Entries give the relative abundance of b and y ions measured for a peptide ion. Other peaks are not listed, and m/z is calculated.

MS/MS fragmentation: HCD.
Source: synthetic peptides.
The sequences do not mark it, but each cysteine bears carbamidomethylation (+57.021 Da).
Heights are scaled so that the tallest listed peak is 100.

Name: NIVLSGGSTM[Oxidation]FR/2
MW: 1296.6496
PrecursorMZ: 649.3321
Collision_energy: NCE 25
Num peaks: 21
175.12 2 y1
228.13 89 b2
322.19 3 y2
327.20 93 b3
429.69 3 y8(2+)
440.29 18 b4
469.22 2 y3
486.23 3 y9(2+)
527.32 8 b5
535.77 10 y10(2+)
570.27 4 y4
584.34 1 b6
592.31 1 y11(2+)
641.36 1 b7
657.30 6 y5
714.32 16 y6
728.39 1 b8
771.35 47 y7
858.38 100 y8
971.46 90 y9
1070.53 63 y10

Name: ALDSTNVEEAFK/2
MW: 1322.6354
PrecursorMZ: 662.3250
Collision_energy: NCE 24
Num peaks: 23
147.11 16 y1
185.13 77 b2
294.18 11 y2
300.16 41 b3
365.22 11 y3
387.19 11 b4
469.23 3 y8(2+)
488.24 4 b5
494.26 12 y4
512.75 1 y9(2+)
570.26 6 y10(2+)
602.28 3 b6
623.30 35 y5
626.81 10 y11(2+)
701.35 6 b7
722.37 17 y6
830.39 2 b8
836.41 35 y7
937.46 27 y8
959.43 2 b9
1024.49 38 y9
1139.52 100 y10
1177.54 2 b11

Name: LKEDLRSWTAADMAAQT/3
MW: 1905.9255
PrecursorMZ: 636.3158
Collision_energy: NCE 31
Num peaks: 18
120.07 30 y1
242.19 6 b2
248.12 14 y2
319.16 2 y3
371.23 1 b3
486.26 3 b4
514.78 2 b8(2+)
565.30 5 b9(2+)
600.82 10 b10(2+)
693.85 100 b12(2+)
755.44 2 b6
759.37 56 b13(2+)
794.89 46 b14(2+)
830.41 17 b15(2+)
894.44 5 b16(2+)
1028.55 2 b8
1129.60 2 b9
1386.70 7 b12

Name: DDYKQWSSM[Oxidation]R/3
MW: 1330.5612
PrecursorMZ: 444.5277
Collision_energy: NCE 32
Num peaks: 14
175.12 83 y1
205.10 15 y3(2+)
231.06 39 b2
322.15 16 y2
394.12 7 b3
405.68 3 y6(2+)
409.19 83 y3
469.73 28 y7(2+)
496.22 100 y4
522.22 8 b4
551.26 17 y8(2+)
650.28 23 b5
682.30 42 y5
810.36 32 y6

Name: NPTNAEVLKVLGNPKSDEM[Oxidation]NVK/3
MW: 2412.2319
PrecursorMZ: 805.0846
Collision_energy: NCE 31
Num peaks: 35
147.11 38 y1
212.10 100 b2
246.18 16 y2
313.15 43 b3
360.22 9 y3
427.19 27 b4
498.23 32 b5
507.26 13 y4
532.26 54 y9(2+)
533.80 6 b10(2+)
589.28 13 y10(2+)
617.79 28 y11(2+)
627.27 16 b6
636.30 23 y5
674.33 29 y12(2+)
723.87 41 y13(2+)
726.34 13 b7
787.91 32 y14(2+)
838.36 37 y7
844.46 40 y15(2+)
889.48 10 b17(2+)
893.99 38 y16(2+)
958.51 49 y17(2+)
966.46 7 y8
994.03 53 y18(2+)
1051.05 91 y19(2+)
1063.51 33 y9
1066.59 8 b10
1084.54 9 b20(2+)
1101.58 54 y20(2+)
1177.55 6 y10
1234.57 25 y11
1347.66 15 y12
1350.74 5 b13
1446.73 8 y13

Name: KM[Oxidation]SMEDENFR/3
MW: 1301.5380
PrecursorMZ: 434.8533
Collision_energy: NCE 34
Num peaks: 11
175.12 100 y1
276.14 9 b2
322.19 30 y2
363.17 20 b3
436.23 46 y3
494.21 15 b4
565.27 22 y4
623.25 6 b5
680.30 26 y5
738.28 7 b6
809.34 3 y6

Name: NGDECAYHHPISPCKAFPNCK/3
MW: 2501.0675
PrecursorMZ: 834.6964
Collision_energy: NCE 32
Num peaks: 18
147.11 40 y1
172.07 30 b2
287.10 22 b3
307.14 38 y2
421.19 15 y3
518.24 100 y4
561.27 15 y9(2+)
604.78 31 y10(2+)
665.31 26 y5
709.85 40 y12(2+)
736.34 26 y6
778.38 23 y13(2+)
864.44 19 y7
947.33 16 b8
1108.50 14 y18(2+)
1121.52 40 y9
1208.56 23 y10
1418.69 33 y12

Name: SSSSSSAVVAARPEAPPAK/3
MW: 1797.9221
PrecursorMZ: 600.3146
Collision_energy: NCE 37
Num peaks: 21
147.11 53 y1
175.07 53 b2
218.15 6 y2
315.20 25 y3
412.26 100 y4
468.77 12 y9(2+)
483.29 10 y5
504.29 19 y10(2+)
553.82 37 y11(2+)
603.35 34 y12(2+)
638.87 24 y13(2+)
682.39 17 y14(2+)
709.39 11 y7
725.90 18 y15(2+)
769.42 8 y16(2+)
812.94 20 y17(2+)
865.49 29 y8
936.53 37 y9
1007.56 35 y10
1106.63 39 y11
1205.70 16 y12